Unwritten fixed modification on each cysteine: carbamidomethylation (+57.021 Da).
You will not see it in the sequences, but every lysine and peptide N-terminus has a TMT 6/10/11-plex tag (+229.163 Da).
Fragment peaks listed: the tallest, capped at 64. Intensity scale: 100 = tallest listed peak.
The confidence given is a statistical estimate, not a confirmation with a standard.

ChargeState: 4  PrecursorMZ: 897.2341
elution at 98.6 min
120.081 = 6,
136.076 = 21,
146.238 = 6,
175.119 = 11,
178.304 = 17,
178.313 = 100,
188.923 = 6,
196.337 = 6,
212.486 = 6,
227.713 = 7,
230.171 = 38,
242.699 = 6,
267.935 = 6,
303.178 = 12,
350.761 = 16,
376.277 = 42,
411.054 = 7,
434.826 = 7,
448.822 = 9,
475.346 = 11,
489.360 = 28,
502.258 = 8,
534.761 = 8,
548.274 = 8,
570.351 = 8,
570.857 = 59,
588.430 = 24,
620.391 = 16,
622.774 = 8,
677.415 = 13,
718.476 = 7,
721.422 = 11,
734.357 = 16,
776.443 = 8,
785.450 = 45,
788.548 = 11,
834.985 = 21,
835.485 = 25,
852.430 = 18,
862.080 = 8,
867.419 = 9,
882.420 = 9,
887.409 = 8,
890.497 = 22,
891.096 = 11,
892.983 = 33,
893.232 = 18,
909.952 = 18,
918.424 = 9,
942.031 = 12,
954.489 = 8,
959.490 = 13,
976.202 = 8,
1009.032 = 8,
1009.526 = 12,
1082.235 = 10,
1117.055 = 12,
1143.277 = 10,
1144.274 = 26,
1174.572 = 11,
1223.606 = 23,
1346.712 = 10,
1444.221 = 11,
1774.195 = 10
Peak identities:
y1: 175.119
whole tag: 230.171
y2: 303.178
b2(2+): 350.761
b4(2+): 448.822
b6(2+): 570.857
b7(2+): 620.391
b8(2+): 677.415
b10-H2O(2+): 776.443
b10(2+): 785.450
b11(2+): 834.985
b11(2+) M+1: 835.485
y12(2+): 852.430
p-NH3(4+): 892.983
p-NH3(4+) M+1: 893.232
y13(2+): 909.952
y7: 918.424
b13(2+): 942.031
y14(2+): 959.490
b20(3+): 976.202
y15(2+): 1009.032
y15(2+) M+1: 1009.526
y17(2+): 1117.055
y19(2+): 1223.606
y9: 1346.712
Best candidate: LKPVEDVNSEVVDEVEKAEEVEEQR
Conf.: high, 99%
Mods: only the fixed ones
Calculated mass: 3584.9030 Da
Mass error: +1.2 ppm
Bonds covered: 14 of 24
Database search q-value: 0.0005

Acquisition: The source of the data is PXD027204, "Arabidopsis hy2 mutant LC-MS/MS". Sample from Arabidopsis thaliana. The sample: strain: Col-4; material: seedlings; genotype: wild type; medium: half-strength Murashige and Skoog, 1% sucrose, agar; fraction: 5. The enzyme used for digestion was trypsin. The mass spectrometer used was Orbitrap Fusion Lumos, with HCD as the fragmentation method.